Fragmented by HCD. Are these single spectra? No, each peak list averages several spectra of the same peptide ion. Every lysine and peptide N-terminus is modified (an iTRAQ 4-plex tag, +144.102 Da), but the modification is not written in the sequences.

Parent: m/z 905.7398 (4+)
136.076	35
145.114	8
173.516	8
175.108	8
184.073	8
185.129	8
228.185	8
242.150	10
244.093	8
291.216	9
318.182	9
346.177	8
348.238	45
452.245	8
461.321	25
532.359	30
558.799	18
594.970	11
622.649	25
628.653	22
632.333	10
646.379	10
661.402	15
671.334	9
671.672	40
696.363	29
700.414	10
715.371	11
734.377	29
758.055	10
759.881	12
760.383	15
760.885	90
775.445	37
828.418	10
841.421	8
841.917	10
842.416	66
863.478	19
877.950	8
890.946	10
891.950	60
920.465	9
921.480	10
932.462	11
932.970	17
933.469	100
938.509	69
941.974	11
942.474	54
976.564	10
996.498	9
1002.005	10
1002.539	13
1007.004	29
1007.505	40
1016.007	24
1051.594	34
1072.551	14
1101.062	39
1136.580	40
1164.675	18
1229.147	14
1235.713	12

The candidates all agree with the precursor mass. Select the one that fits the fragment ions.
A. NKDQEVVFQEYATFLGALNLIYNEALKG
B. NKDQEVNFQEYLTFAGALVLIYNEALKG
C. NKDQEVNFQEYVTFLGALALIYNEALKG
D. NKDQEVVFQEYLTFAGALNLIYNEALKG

NKDQEVNFQEYVTFLGALALIYNEALKG, candidate C.

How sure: 0.99
Annotated peaks: 933.469 -> b13-H2O++, 760.885 -> b10++, 938.509 -> y7, 842.416 -> b11++, 891.950 -> b12++, 942.474 -> b13++, 348.238 -> y2, 1136.580 -> b17++, 1007.505 -> b14-NH3++, 1101.062 -> b16++, 775.445 -> y6, 136.076 -> immonium Y, 1051.594 -> y8, 532.359 -> y4, 696.363 -> b9++, 1007.004 -> b14-H2O++, 461.321 -> y3, 1016.007 -> b14++, 1164.675 -> y9, 558.799 -> b7++, 661.402 -> y5, 1072.551 -> b15++, 1002.539 -> b6, 1235.713 -> y10, 646.379 -> b3, 921.480 -> y7-NH3, 242.150 -> int(LGA), 632.333 -> b8++, 318.182 -> int(FLG), 185.129 -> int(AL), 244.093 -> int(DQ), 452.245 -> b5++